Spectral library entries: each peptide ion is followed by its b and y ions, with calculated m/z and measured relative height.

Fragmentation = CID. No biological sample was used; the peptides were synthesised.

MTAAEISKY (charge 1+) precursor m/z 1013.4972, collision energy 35
617.296:1000 (b6); 832.423:814 (b8); 504.212:526 (b5); 704.328:485 (b7); 510.292:474 (y4); 781.409:258 (y7);
397.208:237 (y3); 710.372:217 (y6); 639.335:175 (y5); 310.176:165 (y2); 375.170:72 (b4); 304.133:41 (b3);
882.457:21 (y8)

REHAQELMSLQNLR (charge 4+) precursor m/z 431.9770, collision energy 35
541.756:1000 (b9(2+)); 530.305:780 (y4); 402.246:500 (y3); 423.210:330 (b3); 498.240:220 (b8(2+)); 399.201:210 (b10(3+));
265.656:140 (y4(2+)); 598.298:120 (b10(2+)); 322.198:110 (y5(2+)); 361.506:100 (b9(3+)); 376.178:90 (b6(2+)); 441.887:80 (b11(3+));
288.203:60 (y2); 365.714:60 (y6(2+)); 175.119:50 (y1); 479.902:50 (b12(3+)); 662.327:40 (b11(2+)); 517.596:30 (b13(3+));
201.627:20 (y3(2+)); 311.656:20 (b5(2+)); 494.247:20 (b4); 643.389:20 (y5); 730.421:20 (y6); 288.816:10 (b7(3+));
332.496:10 (b8(3+))

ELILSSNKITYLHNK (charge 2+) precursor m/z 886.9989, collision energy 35
822.478:1000 (y14(2+)); 813.946:130 (b14(2+)); 775.410:80 (y6); 1304.696:80 (y11); 709.394:60 (y12(2+)); 765.936:60 (y13(2+));
998.588:50 (b9); 1217.664:50 (y10); 643.366:40 (b6); 674.362:40 (y5); 756.925:40 (b13(2+)); 757.409:40 (b7);
1375.783:40 (b12); 1512.842:40 (b13); 398.215:30 (y3); 511.299:30 (y4); 652.852:30 (y11(2+)); 1016.589:30 (y8);
1099.636:30 (b10); 1130.632:30 (y9); 1262.699:30 (b11); 1417.780:30 (y12); 356.218:20 (b3); 631.853:20 (b11(2+));
688.395:10 (b12(2+))

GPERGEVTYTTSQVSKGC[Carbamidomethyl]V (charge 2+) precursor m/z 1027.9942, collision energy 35
1505.723:1000 (b14); 969.455:720 (b18(2+)); 989.469:650 (b9); 550.265:590 (y5); 889.439:590 (b17(2+)); 725.358:510 (b7);
1406.655:440 (b13); 626.289:410 (b6); 886.436:400 (y16(2+)); 1066.520:350 (y10); 1090.516:340 (b10); 1191.564:290 (b11);
1330.631:280 (y12); 463.233:260 (y4); 864.424:260 (y8); 965.472:250 (y9); 649.334:230 (y6); 860.929:230 (b16(2+));
1229.583:230 (y11); 1278.596:230 (b12); 1592.755:230 (b15); 826.405:200 (b8); 808.385:190 (y15(2+)); 1429.699:130 (y13);
753.365:120 (b14(2+)); 950.957:90 (y17(2+)); 440.225:70 (b4); 703.831:60 (b13(2+)); 777.392:60 (y7); 779.875:60 (y14(2+));
497.247:50 (b5); 1558.742:40 (y14); 1615.763:40 (y15); 1720.850:40 (b16); 335.138:30 (y3); 533.763:30 (y10(2+));
715.353:20 (y13(2+)); 796.881:20 (b15(2+)); 999.483:20 (y18(2+)); 483.240:10 (y9(2+)); 495.238:10 (b9(2+)); 615.295:10 (y11(2+));
639.802:10 (b12(2+))

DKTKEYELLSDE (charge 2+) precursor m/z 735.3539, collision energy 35
661.827:1000 (b11(2+)); 1120.589:590 (b9); 1007.504:320 (b8); 894.420:230 (b7); 604.314:180 (b10(2+)); 350.119:150 (y3);
705.330:150 (y6); 677.840:140 (y11(2+)); 463.203:120 (y4); 576.288:120 (y5); 765.378:120 (b6); 1207.620:110 (b10);
1226.579:110 (y10); 560.798:100 (b9(2+)); 868.393:90 (y7); 263.087:70 (y2); 602.314:70 (b5); 504.256:50 (b8(2+));
997.436:50 (y8); 1125.531:50 (y9); 473.272:40 (b4); 244.129:30 (b2); 345.177:30 (b3); 613.793:30 (y10(2+));
563.269:20 (y9(2+)); 1322.647:10 (b11)

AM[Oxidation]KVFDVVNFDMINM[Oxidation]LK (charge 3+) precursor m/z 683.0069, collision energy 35
521.275:1000 (y4); 880.427:910 (y7); 641.810:800 (b11(2+)); 571.273:760 (y9(2+)); 634.359:700 (y5); 906.475:600 (b8);
950.954:570 (b16(2+)); 584.297:520 (b10(2+)); 765.400:510 (y6); 593.312:470 (b5); 894.412:360 (b15(2+)); 1027.495:360 (y8);
453.741:320 (b8(2+)); 807.407:320 (b7); 1141.538:310 (y9); 510.763:250 (b9(2+)); 407.232:210 (y3); 514.251:210 (y8(2+));
707.331:210 (b12(2+)); 763.873:210 (b13(2+)); 1020.518:200 (b9); 620.807:160 (y10(2+)); 404.207:150 (b7(2+)); 708.339:140 (b6);
260.197:130 (y2); 801.389:100 (y13(2+)); 261.141:90 (y4(2+)); 820.894:90 (b14(2+)); 914.970:90 (y15(2+)); 347.175:80 (b3);
727.855:80 (y12(2+)); 670.341:70 (y11(2+)); 383.204:50 (y6(2+)); 446.243:50 (b4); 1282.614:50 (b11); 219.080:30 (b2);
440.717:30 (y7(2+)); 850.923:30 (y14(2+)); 1167.587:30 (b10); 223.625:10 (b4(2+)); 354.673:10 (b6(2+))